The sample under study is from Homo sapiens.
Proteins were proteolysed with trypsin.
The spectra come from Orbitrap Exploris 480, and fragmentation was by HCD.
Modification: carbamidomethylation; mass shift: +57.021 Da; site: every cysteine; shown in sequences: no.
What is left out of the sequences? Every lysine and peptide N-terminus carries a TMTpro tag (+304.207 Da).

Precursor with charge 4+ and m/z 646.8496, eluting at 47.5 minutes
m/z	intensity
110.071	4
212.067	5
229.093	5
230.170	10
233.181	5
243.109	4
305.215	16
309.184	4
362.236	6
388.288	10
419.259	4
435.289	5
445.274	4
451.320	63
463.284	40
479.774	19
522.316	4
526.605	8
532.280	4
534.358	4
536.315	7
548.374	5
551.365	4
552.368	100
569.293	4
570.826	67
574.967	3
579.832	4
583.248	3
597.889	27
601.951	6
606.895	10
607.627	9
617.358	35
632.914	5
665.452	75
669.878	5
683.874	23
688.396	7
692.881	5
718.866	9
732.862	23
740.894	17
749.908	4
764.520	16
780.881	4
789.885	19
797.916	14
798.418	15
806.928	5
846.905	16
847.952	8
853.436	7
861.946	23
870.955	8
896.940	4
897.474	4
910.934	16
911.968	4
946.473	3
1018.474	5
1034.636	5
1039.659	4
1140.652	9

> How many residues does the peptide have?
It has 19 residues.

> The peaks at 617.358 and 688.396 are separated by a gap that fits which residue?
With a residue mass of 71.037, alanine (A) matches the gap of 71.038.

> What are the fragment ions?
y1: 451.320
y2: 552.368
y3: 665.452
y4: 764.520
b1: 362.236
b2: 463.284
b4: 617.358
b5: 688.396
b8²⁺: 479.774
b9²⁺: 536.315
b12²⁺: 732.862
b13²⁺: 789.885
b14²⁺: 846.905
b15²⁺: 910.934
y2-H2O: 534.358
y13-NH3²⁺: 911.968
b2-H2O: 445.274
b10-H3PO4: 1140.652
b10-H3PO4²⁺: 570.826
b12-H3PO4²⁺: 683.874
b13-H3PO4²⁺: 740.894
b13-H2O²⁺: 780.881
b14-H3PO4²⁺: 797.916
b15-H3PO4²⁺: 861.946
a2: 435.289
NN internal: 229.093
NQ internal: 243.109
PENNQ internal: 583.248
intact tag: 305.215
b14-H3PO4²⁺ 13C: 798.418

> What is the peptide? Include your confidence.
GTPGAGGRLS(ph)PENNQVLTK
How sure: secure

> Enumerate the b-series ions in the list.
b1, b2, b4, b5, b8, b9, b12, b13, b14 and b15.

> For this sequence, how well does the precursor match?
Expected m/z 646.8490; deviation +1.0 ppm.

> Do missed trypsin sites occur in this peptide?
1 in total, after R8.